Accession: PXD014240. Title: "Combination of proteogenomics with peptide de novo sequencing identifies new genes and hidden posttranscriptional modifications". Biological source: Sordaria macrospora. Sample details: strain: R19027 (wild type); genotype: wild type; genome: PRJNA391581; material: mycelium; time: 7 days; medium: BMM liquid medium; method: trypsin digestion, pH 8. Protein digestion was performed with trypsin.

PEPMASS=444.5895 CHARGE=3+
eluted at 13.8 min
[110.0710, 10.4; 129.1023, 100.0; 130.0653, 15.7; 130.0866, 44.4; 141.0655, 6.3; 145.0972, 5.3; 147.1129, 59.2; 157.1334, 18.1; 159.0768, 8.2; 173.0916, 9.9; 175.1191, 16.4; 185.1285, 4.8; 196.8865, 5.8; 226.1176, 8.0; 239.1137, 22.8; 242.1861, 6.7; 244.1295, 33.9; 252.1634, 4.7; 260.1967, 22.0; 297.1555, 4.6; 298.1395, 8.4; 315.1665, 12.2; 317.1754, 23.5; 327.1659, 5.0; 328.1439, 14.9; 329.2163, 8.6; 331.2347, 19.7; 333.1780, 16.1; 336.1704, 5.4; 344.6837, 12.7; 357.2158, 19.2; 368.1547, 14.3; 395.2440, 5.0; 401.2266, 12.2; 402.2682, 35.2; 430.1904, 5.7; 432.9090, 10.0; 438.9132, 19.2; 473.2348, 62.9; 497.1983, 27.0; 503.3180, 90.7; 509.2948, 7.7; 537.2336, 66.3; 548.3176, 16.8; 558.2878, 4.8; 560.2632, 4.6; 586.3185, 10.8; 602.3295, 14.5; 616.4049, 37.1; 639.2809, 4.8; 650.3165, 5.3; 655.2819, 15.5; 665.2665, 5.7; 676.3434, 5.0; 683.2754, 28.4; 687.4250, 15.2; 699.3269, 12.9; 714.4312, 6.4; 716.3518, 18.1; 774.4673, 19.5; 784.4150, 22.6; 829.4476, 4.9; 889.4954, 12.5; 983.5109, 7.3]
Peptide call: KADKDSALTAALK - confident
Mods: none; Theoretical neutral mass: 1330.7456 Da; Mass error: +0.8 ppm; Intensity explained: 54%; Bonds covered: 10 of 12; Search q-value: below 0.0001; Organism: Sordaria macrospora; Precursor neutral mass: 1330.747 Da; Stretches of unproven order: A2-D3, S6-A7
Fragment assignments: y1-H2O 129.1023, y1-NH3 130.0866, y1 147.1129, TAA-H2O internal 226.1176, y2-H2O 242.1861, TAA internal 244.1295, y5++ 252.1634, y2 260.1967, b3-H2O 297.1555, b3-NH3 298.1395, b3 315.1665, y3 331.2347, ALTA internal 357.2158, y4 402.2682, ADKD internal 430.1904, precursor-NH3+++ 438.9132, y5 503.3180, y10++ 509.2948, b5 558.2878, y12++ 602.3295, y6 616.4049, b7-NH3 699.3269, b7 716.3518, y8 774.4673, b8 829.4476, y9 889.4954, b10-H2O 983.5109
Looks chimeric with: THEEWIGM(+15.99)GEK/3 at m/z 444.87, with b2 239.1137, y3 333.1780, b3 368.1547, b4 497.1983, y5 537.2336, y6 650.3165, b5 683.2754